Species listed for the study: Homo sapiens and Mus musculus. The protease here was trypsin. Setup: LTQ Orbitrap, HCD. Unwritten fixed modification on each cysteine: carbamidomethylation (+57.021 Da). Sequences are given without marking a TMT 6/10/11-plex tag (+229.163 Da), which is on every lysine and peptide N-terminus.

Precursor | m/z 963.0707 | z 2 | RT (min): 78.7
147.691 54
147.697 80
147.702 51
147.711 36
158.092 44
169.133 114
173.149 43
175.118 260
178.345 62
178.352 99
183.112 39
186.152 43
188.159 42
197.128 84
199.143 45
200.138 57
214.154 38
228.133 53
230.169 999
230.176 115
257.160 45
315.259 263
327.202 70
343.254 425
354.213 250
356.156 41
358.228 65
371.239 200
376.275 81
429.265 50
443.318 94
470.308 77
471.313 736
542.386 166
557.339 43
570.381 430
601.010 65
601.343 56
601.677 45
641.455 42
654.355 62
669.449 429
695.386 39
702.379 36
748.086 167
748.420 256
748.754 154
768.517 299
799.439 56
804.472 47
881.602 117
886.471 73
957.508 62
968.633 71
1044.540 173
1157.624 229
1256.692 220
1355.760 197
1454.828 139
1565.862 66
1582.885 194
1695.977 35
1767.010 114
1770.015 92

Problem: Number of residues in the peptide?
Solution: Number of residues: 17.

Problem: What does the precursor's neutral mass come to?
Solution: 1924.127 Da, where the mass equals 2 times (m/z − 1.00728).

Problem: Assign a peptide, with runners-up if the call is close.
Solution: IQVVVLSASGANSVPVR
Probability correct: 99%

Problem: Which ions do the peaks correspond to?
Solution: intact tag (230.169), b2 (471.313), b3 (570.381), b4 (669.449), b1 (343.254), b5 (768.517), a1 (315.259), y1 (175.118), y3-NH3 (354.213), y12 (1157.624), y13 (1256.692), y3 (371.239), y14 (1355.760), y16 (1582.885), y11 (1044.540), a3 (542.386), y15 (1454.828), b6 (881.602), int(VP-CO) (169.133), a2 (443.318), int(VP) (197.128), y4 (470.308), y9 (886.471), b7 (968.633), int(QVV) (327.202), y16-NH3 (1565.862), y10 (957.508), y6-NH3 (654.355), int(QV-CO) (200.138), y8 (799.439), int(QV) (228.133), y2-NH3 (257.160), int(VV) (199.143), y1-NH3 (158.092), y5 (557.339), a4 (641.455)

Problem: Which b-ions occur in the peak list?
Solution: b1, b2, b3, b4, b5, b6 and b7.